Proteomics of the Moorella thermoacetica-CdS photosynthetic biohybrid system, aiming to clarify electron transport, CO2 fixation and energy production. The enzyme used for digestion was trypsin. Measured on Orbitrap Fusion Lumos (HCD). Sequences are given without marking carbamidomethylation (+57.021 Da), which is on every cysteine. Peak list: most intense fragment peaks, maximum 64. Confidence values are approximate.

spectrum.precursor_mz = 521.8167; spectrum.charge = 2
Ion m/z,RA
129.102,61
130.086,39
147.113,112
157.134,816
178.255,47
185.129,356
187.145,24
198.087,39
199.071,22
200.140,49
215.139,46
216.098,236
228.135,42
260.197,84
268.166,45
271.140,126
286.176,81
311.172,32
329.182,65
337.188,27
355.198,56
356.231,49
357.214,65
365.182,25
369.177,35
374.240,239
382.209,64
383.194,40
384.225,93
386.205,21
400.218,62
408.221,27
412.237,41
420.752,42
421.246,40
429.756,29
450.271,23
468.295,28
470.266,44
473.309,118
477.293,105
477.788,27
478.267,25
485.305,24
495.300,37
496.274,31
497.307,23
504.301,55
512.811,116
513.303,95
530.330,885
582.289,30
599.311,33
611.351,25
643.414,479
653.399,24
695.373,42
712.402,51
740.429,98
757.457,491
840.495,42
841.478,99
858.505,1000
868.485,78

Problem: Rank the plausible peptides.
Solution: ALTNLGVNIK
Estimated confidence: confident

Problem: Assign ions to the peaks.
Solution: y8+ = 858.51, y5+ = 530.33, a2+ = 157.13, y7+ = 757.46, y6+ = 643.41, b2+ = 185.13, y3+ = 374.24, internal TN = 216.10, internal GVN = 271.14, y4+ = 473.31, precursor-H2O++ = 512.81, y1+ = 147.11, y9-H2O++ = 477.29, y8-NH3+ = 841.48, y7-NH3+ = 740.43, b5+ = 513.30, internal NLGV = 384.23, y2+ = 260.20, b3+ = 286.18, y3-NH3+ = 357.21, internal LTN = 329.18, b4-H2O+ = 382.21, b4+ = 400.22, y1-H2O+ = 129.10, internal NL-CO = 200.14, y3-H2O+ = 356.23, internal LT = 215.14, b3-H2O+ = 268.17, y8-H2O++ = 420.75, y8-H2O+ = 840.50, internal NL = 228.14, b4-NH3+ = 383.19, y8-NH3++ = 421.25, internal TN-H2O = 198.09, y1-NH3+ = 130.09, internal LTN-H2O = 311.17, b5-NH3+ = 496.27, y8++ = 429.76, y9-NH3++ = 477.79, a5+ = 485.31, internal LT-CO = 187.15, internal TNLG = 386.21

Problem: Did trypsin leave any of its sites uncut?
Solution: None were missed.